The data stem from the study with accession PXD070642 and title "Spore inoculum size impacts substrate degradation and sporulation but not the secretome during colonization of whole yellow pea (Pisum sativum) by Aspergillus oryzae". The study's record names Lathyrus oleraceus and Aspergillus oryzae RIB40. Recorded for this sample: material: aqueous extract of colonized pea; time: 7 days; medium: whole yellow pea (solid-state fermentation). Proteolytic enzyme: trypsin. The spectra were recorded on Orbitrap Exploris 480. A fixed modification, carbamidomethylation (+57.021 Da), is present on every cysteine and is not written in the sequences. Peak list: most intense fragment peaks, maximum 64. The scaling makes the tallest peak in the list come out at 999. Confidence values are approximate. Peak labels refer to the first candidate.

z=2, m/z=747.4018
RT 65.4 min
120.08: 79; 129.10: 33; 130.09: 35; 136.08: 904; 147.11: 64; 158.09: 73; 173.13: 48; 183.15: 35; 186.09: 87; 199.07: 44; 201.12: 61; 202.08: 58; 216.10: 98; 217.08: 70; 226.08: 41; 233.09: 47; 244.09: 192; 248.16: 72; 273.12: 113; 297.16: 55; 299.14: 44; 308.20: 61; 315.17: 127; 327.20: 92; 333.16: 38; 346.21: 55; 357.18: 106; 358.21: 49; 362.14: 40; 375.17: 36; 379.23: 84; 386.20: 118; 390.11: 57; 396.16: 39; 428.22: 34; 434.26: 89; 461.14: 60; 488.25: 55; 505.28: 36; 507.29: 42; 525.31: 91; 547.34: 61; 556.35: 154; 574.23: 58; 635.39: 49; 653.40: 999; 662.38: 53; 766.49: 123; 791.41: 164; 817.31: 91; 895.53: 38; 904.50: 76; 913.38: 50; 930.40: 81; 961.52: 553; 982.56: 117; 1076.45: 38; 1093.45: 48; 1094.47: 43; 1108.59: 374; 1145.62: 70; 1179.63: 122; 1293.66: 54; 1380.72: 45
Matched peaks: 147.11: y1 +K, 248.16: y2 +T, 434.26: y4 +SV, 547.34: y5 +L, 791.41: y7 +ED, 904.50: y8 +L, 961.52: y9 +G, 1108.59: y10 +F, 1179.63: y11 +A, 1293.66: y12 +N, 201.12: b2 +LS, 315.17: b3 +N, 386.20: b4 +A, 129.10: y1-H2O, 130.09: y1-NH3, 297.16: b3-H2O, 173.13: a2, 358.21: a4, 273.12: SNA internal, 333.16: NAF internal, 120.08: Imm-F
Hits:
1) LSNAFGLEDLSVTK (90%)
Elemental formula: C66H108N16O23
Mass error: +7.8 ppm
Protein: DNA, SC111 (AO090701000345, Q2U8P5)
Order not shown by the fragments: L1-S2, E8-D9, S11-V12
Apparently also in the isolation window: NEIANCDIYYSELPPLAQK/3 at m/z 746.69, with 244.09: b2, 346.21: y3, 357.18: b3, 428.22: b4, 556.35: y5, 653.40: y6, 766.49: y7, 817.31: b7, 895.53: y8, 930.40: b8, 982.56: y9, 1145.62: y10